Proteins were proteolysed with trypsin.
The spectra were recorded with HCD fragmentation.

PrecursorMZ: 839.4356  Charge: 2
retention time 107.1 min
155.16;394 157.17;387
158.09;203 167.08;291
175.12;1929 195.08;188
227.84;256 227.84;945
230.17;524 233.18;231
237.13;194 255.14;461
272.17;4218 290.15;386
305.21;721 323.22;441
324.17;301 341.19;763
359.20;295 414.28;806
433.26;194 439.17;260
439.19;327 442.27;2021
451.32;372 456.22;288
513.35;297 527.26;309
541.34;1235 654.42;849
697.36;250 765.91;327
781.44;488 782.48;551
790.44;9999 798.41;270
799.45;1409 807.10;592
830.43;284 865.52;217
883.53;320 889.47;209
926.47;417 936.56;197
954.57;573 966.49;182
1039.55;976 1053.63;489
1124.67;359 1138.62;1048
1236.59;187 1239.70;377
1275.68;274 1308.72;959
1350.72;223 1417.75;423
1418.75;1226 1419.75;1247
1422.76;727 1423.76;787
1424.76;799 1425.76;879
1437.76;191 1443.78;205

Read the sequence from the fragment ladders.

The 2+ precursor at m/z 839.4356 corresponds to a neutral mass of 1676.857 Da.

For the y series, read from the C-terminus and start from water plus a proton (19.018):
y1 175.12: +156.10 = R
y2 272.17: +97.05 = P
y3 439.17: +167.00 = S(+79.97)
y? 1236.59: +797.42 = an open gap
From the end of the y ladder to the whole peptide (MH+): 441.27 = H with the terminal +304.21

With a proton (1.007) as the starting point, the b ladder from the N-terminus reads:
b1 442.27: +441.26 = H with the terminal +304.21
b2 541.34: +99.07 = V
b3 654.42: +113.08 = L/I
b4 782.48: +128.06 = Q
b5 883.53: +101.05 = T
b6 954.57: +71.04 = A
b7 1053.63: +99.06 = V
b8 1124.67: +71.04 = A
b9 1239.70: +115.03 = D
The gap from the last b ion to the whole peptide (MH+, less water) is 420.15, which corresponds to an open gap

For the matched peptide, (+304.21)-HVLQTAVADS(+79.97)PR, the calculated mass is 1676.857 Da. The ladders do not distinguish L from I.

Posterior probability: 99%
Peak assignments: y1-17 at 158.09, y1 at 175.12, y2-17 at 255.14, y2 at 272.17, cleaved tag at 305.21, y3-98 at 341.19, a1 at 414.28, y3 at 439.17, b1 at 442.27, y4-98 at 456.22, a2 at 513.35, y5-98 at 527.26, b2 at 541.34, b3 at 654.42, y7-98 at 697.36, b4 at 782.48, prec-98^2 at 790.44, y8-98 at 798.41, prec-18^2 at 830.43, b5-18 at 865.52, b5 at 883.53, y9-98 at 926.47, b6-18 at 936.56, b6 at 954.57, y10-98 at 1039.55, b7 at 1053.63, b8 at 1124.67, y11-98 at 1138.62, y11 at 1236.59, b9 at 1239.70, b10-98 at 1308.72